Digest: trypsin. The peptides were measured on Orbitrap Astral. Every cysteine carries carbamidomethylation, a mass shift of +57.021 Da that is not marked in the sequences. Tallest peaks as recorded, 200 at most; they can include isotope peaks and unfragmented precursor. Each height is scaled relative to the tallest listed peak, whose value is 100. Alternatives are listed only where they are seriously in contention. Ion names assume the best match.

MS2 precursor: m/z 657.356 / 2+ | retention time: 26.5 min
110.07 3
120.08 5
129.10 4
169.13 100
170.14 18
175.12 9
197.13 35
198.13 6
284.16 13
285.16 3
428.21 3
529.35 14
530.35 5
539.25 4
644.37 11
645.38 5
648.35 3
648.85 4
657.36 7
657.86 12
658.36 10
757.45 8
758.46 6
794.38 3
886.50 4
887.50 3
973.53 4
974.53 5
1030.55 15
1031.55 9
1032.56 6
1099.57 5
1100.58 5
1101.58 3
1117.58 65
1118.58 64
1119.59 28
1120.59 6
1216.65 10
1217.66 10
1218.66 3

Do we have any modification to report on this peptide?
The answer is no.

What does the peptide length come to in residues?
Number of residues: 12.

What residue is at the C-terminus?
R, that is, arginine.

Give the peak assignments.
169.13: a2, 170.14: a2 13C, 175.12: y1, 197.13: b2, 198.13: b2 13C, 284.16: b3, 285.16: b3 13C, 428.21: b5, 529.35: y4, 530.35: y4 13C, 539.25: b6-H2O, 644.37: y5, 645.38: y5 13C, 648.35: precursor-H2O²⁺, 648.85: precursor-H2O²⁺ 13C, 657.36: precursor²⁺, 757.45: y6, 758.46: y6 13C, 886.50: y7, 887.50: y7 13C, 973.53: y8, 974.53: y8 13C, 1030.55: y9, 1031.55: y9 13C, 1032.56: y9 13C2, 1099.57: y10-H2O, 1100.58: y10-H2O 13C, 1101.58: y10-H2O 13C2, 1117.58: y10, 1118.58: y10 13C, 1119.59: y10 13C2, 1120.59: y10 13C3, 1216.65: y11, 1217.66: y11 13C, 1218.66: y11 13C2

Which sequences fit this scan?
PVSGSEIDLQLR
Est. probability: 0.99
Other possibilities: none in contention

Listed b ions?
b2, b3 and b5.